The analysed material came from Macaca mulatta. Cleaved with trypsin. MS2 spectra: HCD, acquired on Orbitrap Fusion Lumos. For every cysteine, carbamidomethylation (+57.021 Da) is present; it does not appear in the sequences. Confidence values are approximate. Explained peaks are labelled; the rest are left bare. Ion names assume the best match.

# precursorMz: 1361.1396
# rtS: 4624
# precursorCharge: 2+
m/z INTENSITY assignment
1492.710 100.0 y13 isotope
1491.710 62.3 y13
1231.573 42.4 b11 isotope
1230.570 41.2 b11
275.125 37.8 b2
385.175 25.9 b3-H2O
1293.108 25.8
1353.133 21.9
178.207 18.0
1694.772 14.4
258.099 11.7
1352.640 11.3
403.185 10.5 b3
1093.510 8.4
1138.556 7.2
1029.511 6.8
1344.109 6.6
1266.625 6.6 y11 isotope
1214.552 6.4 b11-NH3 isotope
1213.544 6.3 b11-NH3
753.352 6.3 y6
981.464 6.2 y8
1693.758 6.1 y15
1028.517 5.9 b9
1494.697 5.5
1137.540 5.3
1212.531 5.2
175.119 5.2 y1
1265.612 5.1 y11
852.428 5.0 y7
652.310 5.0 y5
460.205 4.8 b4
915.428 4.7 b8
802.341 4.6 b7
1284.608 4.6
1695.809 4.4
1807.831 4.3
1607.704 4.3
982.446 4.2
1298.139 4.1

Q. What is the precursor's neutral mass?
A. Evaluating 2 × (m/z − 1.00728) gives 2720.265 Da.

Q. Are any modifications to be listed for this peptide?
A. The answer is no.

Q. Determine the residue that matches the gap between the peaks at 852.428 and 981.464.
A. The gap is 129.036, which matches glutamate (E), residue mass 129.043.

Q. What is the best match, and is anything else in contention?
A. HHQGPMNLLSDPEQGVEVTGQYER - near certain

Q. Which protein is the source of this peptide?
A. Inter-alpha-trypsin inhibitor heavy chain 4 (ITIH4, F7GAG4), residues 763 to 786 (not unique: other genes encoding it, 1).